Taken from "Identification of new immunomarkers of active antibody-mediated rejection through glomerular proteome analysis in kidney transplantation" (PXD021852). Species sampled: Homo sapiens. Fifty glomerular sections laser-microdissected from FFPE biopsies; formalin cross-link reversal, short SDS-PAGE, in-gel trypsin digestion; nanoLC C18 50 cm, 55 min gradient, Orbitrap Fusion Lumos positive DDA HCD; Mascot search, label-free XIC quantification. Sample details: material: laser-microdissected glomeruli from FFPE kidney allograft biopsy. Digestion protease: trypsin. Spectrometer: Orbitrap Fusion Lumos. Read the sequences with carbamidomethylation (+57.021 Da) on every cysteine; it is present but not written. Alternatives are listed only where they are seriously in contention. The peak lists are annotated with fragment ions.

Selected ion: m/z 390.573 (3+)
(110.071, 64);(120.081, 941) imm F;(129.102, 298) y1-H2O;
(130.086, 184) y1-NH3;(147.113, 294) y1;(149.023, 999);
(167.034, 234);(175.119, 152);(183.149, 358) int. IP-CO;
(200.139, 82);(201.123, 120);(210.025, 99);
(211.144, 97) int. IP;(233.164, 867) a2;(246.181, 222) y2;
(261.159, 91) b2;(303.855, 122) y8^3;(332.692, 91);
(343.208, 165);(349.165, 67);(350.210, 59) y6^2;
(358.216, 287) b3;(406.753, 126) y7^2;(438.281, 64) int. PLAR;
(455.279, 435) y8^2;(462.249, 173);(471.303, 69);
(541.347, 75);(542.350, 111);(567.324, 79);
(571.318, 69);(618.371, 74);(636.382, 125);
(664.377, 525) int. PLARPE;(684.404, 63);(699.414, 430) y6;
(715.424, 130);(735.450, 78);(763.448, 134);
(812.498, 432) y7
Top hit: FIPLARPEVK
Conf.: 99%
Elemental formula: C56H92N14O13
Explained intensity: 64%
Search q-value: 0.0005
Protein: Deoxynucleoside triphosphate triphosphohydrolase SAMHD1 (SAMHD1, Q9Y3Z3)
Protein positions: 221-230
Observed mass: 1168.697 Da
Order taken from the database: F1-I2, A5-E8